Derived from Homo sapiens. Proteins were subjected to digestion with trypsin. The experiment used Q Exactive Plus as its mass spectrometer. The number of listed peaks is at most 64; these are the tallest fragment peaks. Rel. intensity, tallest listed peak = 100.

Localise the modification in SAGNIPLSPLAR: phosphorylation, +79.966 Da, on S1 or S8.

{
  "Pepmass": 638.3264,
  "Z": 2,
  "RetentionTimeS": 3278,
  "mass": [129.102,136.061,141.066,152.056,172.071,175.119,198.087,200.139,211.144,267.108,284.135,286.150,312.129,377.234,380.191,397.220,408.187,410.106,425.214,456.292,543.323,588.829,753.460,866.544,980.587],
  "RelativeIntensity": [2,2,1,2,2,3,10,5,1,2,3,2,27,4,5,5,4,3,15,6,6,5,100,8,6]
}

Modification at S1 explains y5 at 543.323, y7 at 753.460 and y8 at 866.544; modification at S8 does not. Modified at S1: S(ph)AGNIPLSPLAR.

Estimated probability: 99%
Peaks accounted for: b2-H3PO4 141.066; int(GN) 172.071; y1 175.119; b3-H3PO4 198.087; int(IP) 211.144; b4-H3PO4 312.129; y7++ 377.234; b4 410.106; b5-H3PO4 425.214; y4 456.292; y5 543.323; y7 753.460; y8 866.544; y9 980.587